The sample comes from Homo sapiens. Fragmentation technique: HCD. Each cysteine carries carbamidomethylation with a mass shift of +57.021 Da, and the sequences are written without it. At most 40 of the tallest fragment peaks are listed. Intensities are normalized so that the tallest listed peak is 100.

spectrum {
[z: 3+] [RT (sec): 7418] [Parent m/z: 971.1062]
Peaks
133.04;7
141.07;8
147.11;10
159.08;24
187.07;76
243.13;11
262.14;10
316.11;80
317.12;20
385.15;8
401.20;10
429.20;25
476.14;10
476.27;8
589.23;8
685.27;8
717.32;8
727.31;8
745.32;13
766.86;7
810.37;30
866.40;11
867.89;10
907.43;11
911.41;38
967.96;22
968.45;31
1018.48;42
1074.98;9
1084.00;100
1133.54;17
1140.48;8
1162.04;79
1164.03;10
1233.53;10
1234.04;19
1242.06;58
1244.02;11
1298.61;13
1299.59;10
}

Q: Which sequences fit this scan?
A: GEELCGVMTISDSPREQDSESQTLDK - secure

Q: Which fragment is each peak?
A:
133.04 imm(C(cam))
147.11 y1
159.08 a2
187.07 b2
243.13 internal-EL
262.14 y2
316.11 b3
401.20 a4
429.20 b4
476.27 y4
589.23 b5
717.32 a7
727.31 b7-H2O
745.32 b7
766.86 y13^2
810.37 y14^2
867.89 y15^2
907.43 y8
911.41 y16^2
967.96 y17^2
1018.48 y18^2
1074.98 y19-H2O^2
1084.00 y19^2
1133.54 y20^2
1162.04 y21^2
1233.53 y22-NH3^2
1242.06 y22^2
1298.61 y23^2

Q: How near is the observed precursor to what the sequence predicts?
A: The m/z calculates to 971.1026, so the error is +3.7 ppm.